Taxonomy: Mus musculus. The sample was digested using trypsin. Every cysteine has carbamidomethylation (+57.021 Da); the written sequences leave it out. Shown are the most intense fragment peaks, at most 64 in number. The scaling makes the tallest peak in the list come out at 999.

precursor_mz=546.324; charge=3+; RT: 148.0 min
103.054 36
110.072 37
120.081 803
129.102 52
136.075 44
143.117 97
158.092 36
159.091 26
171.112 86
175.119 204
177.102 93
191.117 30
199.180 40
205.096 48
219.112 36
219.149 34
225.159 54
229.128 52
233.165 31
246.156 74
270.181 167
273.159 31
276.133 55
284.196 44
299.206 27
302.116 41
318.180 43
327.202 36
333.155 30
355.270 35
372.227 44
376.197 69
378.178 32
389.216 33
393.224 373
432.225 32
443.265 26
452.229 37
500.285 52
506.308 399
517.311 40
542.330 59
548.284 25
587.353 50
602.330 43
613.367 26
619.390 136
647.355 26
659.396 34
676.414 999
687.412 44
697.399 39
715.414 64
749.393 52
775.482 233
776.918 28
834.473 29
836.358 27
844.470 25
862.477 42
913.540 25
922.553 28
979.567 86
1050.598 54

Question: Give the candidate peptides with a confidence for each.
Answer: LGVIGFAGFVGLLFAR
Probability: 99%
Also possible: none close

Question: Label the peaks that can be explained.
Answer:
175.119,y1
246.156,y2
393.224,y3
506.308,y4
619.390,y5
676.414,y6
775.482,y7
922.553,y8
979.567,y9
1050.598,y10
171.112,b2
270.181,b3
587.353,b6
715.414,b8
862.477,b9
158.092,y1-NH3
229.128,y2-NH3
376.197,y3-NH3
659.396,y6-NH3
697.399,b8-H2O
844.470,b9-H2O
143.117,a2
177.102,int GF-CO
191.117,int FA-CO
205.096,int GF
219.112,int FA
276.133,int GFA
284.196,int GLL
318.180,int IGF
327.202,int GVIG
333.155,int GFAG
389.216,int IGFA
120.081,F immonium

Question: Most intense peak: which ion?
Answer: It is y6 at m/z 676.414: the last 6 residues (GLLFAR), charge 1+.

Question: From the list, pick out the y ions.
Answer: y1, y2, y3, y4, y5, y6, y7, y8, y9 and y10.

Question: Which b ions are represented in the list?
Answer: b2, b3, b6, b8 and b9.

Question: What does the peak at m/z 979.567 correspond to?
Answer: Ion y9 is the peak at m/z 979.567: the last 9 residues (GFVGLLFAR), charge 1+.